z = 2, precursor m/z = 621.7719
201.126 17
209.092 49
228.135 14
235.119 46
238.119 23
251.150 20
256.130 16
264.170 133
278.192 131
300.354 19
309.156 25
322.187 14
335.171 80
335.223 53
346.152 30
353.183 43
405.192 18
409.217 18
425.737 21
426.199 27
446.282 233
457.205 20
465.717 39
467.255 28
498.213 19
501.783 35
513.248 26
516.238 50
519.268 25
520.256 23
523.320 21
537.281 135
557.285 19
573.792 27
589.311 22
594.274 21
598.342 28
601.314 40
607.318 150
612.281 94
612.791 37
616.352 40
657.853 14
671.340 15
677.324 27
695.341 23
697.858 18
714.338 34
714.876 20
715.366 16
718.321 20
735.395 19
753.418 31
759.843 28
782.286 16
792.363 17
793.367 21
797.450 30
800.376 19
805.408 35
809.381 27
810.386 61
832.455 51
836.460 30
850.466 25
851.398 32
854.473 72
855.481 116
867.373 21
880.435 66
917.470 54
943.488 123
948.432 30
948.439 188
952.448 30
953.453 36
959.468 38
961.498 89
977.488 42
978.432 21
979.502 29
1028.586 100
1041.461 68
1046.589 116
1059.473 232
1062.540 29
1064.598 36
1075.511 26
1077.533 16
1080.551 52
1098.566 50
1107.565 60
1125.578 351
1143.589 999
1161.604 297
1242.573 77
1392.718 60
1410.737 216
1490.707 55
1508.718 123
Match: IT(ph)PHTS(ph)PAPR(+6)
Reliability: tentative, 60%
Next best: IT(ph)PHT(ph)SPAPR(+6) [doubtful, 25%]
Localization is not certain.
Protein match: PAN2-PAN3 deadenylation complex subunit PAN3 (PAN3, Q58A45) | Protein positions: 349-358 | Taxon: Homo sapiens
Peak assignments for the first candidate: 278.192 y2 | 425.737 y8-H3PO4^2+ | 426.199 y7^2+ | 446.282 y4 | 465.717 y8-H2O^2+ | 516.238 y9-H3PO4^2+ | 616.352 y6-H3PO4 | 714.338 y6 | 753.418 y7-H3PO4 | 850.466 y8-H3PO4 | 851.398 y7 | 867.373 b8-H3PO4 | 948.439 y8

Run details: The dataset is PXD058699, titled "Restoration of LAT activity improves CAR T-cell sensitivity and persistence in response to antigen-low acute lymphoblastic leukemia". This sample is of Homo sapiens origin. Protein cleavage by trypsin. MS/MS acquired on Q Exactive HF-X. The software merged each recognised isotope cluster into one peak at charge 1.